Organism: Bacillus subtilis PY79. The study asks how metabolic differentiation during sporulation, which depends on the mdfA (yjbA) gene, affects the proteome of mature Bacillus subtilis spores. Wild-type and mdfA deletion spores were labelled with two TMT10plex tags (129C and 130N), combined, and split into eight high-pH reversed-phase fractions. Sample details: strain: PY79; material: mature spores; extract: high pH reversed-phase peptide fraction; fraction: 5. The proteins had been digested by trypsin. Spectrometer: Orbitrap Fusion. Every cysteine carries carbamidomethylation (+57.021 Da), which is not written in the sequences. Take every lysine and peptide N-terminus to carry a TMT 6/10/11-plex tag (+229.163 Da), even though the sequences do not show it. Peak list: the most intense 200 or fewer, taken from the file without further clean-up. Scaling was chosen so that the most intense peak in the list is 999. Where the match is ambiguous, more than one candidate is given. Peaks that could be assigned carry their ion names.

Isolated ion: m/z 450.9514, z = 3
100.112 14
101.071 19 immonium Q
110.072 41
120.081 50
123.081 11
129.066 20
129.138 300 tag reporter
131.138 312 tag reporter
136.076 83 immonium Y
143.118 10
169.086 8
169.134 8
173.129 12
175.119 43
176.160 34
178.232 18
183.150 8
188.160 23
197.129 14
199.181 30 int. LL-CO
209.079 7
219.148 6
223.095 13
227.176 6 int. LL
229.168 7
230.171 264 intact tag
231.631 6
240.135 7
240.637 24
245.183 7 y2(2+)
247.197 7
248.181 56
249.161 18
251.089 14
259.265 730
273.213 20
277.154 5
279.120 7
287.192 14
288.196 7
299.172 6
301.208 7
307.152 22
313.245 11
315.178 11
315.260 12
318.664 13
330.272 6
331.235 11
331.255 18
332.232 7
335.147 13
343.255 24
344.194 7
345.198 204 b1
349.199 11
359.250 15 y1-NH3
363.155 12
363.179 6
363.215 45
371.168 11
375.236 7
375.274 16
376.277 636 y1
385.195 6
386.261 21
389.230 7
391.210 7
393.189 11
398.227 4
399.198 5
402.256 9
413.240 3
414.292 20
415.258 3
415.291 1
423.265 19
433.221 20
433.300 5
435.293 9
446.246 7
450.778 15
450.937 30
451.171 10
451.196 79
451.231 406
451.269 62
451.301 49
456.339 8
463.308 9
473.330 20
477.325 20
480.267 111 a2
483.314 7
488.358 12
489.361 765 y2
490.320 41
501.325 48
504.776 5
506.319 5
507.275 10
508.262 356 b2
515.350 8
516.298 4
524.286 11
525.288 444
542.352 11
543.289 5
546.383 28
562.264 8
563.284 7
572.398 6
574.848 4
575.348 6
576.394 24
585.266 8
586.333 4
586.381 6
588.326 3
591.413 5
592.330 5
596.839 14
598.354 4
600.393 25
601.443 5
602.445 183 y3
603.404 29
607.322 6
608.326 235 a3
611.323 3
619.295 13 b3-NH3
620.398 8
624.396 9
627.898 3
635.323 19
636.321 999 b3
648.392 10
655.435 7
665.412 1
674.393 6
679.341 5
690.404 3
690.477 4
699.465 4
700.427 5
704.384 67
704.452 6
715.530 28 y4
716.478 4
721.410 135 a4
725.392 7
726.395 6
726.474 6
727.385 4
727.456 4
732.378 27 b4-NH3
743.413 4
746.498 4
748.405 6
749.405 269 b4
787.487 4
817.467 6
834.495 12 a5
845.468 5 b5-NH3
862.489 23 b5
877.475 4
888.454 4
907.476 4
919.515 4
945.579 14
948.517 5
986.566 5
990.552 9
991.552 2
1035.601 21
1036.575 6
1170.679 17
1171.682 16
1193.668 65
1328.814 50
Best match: DYQLLLK [highly likely]; alternatively DYQLILK [less likely]
Leucine and isoleucine cannot be told apart here.
Molecular formula: C58[13C]8H109N11[15N]2O16 | Calculated mass: 1349.8324 Da | Error: -0.0 ppm | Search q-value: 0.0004 | Taxon: Bacillus subtilis